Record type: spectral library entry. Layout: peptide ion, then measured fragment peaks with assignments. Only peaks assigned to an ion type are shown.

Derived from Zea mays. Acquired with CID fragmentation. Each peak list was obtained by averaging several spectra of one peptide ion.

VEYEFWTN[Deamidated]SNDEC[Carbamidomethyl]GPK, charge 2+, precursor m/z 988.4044
	229.116;24 [b2]
	461.213;14 [y4]
	493.220;27 [a4]
	521.215;23 [b4]
	590.266;57 [y5]
	640.285;16 [a5]
	650.274;15 [b5-H2O]
	668.281;57 [b5]
	819.326;35 [y7]
	854.359;78 [b6]
	874.327;13 [y14 2+]
	906.346;26 [y8]
	930.336;13 [y15-NH3 2+]
	955.403;46 [b7]
	979.880;27 [precursor-NH3 2+]
	1021.384;100 [y9]
	1122.421;80 [y10]
	1308.507;32 [y11]
	1455.566;16 [y12]
ID confidence: almost certain, 98%

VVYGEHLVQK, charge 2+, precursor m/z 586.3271
	257.157;3 [y2-H2O]
	374.236;5 [y3]
	437.211;5 [int(GEHL)]
	478.737;6 [y8-NH3 2+]
	487.186;11 [int(YGEH)]
	487.252;42 [y8 2+]
	487.320;7 [y4]
	488.316;4 [y4 isotope]
	536.785;20 [y9 2+]
	624.374;17 [y5]
	657.329;5 [a6]
	685.322;13 [b6]
	753.416;11 [y6]
	770.409;6 [a7]
	792.423;4 [y7-H2O]
	798.402;16 [b7]
	810.436;62 [y7]
	897.474;12 [b8]
	955.484;5 [y8-H2O]
	956.480;10 [y8-NH3]
	973.497;100 [y8]
	1025.531;8 [b9]
	1026.521;5 [b9 isotope]
	1072.565;11 [y9]
ID confidence: almost certain, 99%